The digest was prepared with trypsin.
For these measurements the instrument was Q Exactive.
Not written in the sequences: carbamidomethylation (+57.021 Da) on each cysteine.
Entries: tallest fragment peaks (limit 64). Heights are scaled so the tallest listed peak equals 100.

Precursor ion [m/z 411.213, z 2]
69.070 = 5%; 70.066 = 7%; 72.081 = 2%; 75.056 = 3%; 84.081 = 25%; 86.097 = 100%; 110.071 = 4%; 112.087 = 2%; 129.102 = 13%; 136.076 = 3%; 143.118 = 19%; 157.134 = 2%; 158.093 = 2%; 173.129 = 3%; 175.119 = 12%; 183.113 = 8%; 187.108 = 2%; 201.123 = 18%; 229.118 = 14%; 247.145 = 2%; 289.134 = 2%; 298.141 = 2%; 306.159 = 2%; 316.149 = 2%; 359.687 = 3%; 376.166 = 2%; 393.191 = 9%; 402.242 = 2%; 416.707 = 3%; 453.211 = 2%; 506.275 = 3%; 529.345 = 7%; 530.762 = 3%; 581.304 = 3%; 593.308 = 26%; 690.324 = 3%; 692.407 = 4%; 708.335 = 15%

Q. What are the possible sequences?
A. IDSLSMR 0.99

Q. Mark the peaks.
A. immonium L/I = 86.097 | immonium R-NH3 = 112.087 | y(1)-NH3 = 158.093 | y(1) = 175.119 | a(2) = 201.123 | b(2) = 229.118 | y(2)-NH3 = 289.134 | b(3)-H2O = 298.141 | y(2) = 306.159 | b(3) = 316.149 | y(3)-NH3 = 376.166 | y(3) = 393.191 | y(4) = 506.275 | y(5) = 593.308 | y(6)-H2O = 690.324 | y(6) = 708.335

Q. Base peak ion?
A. That's immonium L/I at m/z 86.097, in other words the immonium ion of leucine or isoleucine.

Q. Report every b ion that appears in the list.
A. b2 and b3.

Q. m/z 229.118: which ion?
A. mz=229.118; ion=b(2); description=the first 2 residues (ID), charge 1+

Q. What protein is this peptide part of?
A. Eukaryotic translation initiation factor 3 subunit E (eIF3e, O77410), residues 402 to 408.